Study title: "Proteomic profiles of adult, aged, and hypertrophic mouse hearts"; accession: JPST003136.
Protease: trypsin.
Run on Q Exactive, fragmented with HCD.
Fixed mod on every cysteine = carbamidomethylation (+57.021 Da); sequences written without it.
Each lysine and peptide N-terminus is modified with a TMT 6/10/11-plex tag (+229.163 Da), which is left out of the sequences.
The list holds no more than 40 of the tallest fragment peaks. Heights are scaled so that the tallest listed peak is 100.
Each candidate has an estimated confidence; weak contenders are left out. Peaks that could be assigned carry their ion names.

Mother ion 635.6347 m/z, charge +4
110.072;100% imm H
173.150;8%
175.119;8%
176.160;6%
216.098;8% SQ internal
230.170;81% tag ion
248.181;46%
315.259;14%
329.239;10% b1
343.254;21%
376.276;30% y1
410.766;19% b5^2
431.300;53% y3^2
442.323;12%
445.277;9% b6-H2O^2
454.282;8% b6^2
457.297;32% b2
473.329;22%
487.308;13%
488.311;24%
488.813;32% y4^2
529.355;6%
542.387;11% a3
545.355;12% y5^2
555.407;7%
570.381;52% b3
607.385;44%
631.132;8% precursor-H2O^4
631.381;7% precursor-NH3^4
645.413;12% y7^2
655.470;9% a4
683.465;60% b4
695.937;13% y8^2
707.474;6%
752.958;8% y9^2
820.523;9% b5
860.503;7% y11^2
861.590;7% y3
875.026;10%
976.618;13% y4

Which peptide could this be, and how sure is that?
VQLLHSQNTSLIN[Deamidated]QKK
Certainty: secure

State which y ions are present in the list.
y1, y3, y4, y5, y7, y8, y9 and y11.

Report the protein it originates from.
Myosin-6 (Myh6, Q02566), residues 1715 to 1730 (shared; other genes: 1).